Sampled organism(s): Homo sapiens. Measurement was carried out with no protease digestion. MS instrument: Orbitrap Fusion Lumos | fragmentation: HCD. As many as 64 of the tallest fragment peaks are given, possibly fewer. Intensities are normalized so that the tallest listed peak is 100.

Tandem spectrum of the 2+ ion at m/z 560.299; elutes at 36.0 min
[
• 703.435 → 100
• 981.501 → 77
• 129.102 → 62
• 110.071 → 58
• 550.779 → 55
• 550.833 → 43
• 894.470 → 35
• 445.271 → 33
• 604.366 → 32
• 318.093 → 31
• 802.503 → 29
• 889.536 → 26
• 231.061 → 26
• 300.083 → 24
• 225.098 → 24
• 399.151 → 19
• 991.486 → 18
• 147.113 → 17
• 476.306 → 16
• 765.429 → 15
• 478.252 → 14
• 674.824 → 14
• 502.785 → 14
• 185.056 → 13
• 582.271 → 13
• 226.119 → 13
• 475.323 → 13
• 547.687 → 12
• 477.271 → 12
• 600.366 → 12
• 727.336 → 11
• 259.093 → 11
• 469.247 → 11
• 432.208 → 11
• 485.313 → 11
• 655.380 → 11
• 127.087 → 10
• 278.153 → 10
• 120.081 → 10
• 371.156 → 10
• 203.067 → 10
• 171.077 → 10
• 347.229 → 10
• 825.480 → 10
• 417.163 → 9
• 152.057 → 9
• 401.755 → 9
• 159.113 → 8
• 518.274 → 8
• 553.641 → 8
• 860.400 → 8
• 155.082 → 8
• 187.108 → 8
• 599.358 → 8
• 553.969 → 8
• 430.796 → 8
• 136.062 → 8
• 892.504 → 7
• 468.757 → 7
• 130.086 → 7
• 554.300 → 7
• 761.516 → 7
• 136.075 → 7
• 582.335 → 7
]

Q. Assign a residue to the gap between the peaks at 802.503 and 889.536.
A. The gap equals 87.033 and corresponds to serine (S), which has a residue mass of 87.032.

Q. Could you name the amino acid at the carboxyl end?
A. K, lysine.

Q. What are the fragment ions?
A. 147.113 y1 | 347.229 y3 | 475.323 y4 | 604.366 y5 | 703.435 y6 | 802.503 y7 | 401.755 y7 2+ | 889.536 y8 | 445.271 y8 2+ | 502.785 y9 2+ | 231.061 b2 | 318.093 b3 | 417.163 b4 | 860.400 b8 | 129.102 y1-H2O | 130.086 y1-NH3 | 300.083 b3-H2O | 399.151 b4-H2O | 203.067 a2

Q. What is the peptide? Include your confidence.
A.
* DDSVVEKSLK | very strong

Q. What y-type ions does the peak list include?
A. y1, y3, y4, y5, y6, y7, y8 and y9.

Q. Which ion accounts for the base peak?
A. The peak at m/z 703.435 comes from y6, that is, the last 6 residues (VEKSLK), charge 1+.

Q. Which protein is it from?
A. Mitochondrial proton/calcium exchanger protein (LETM1, O95202), residues 116 to 125.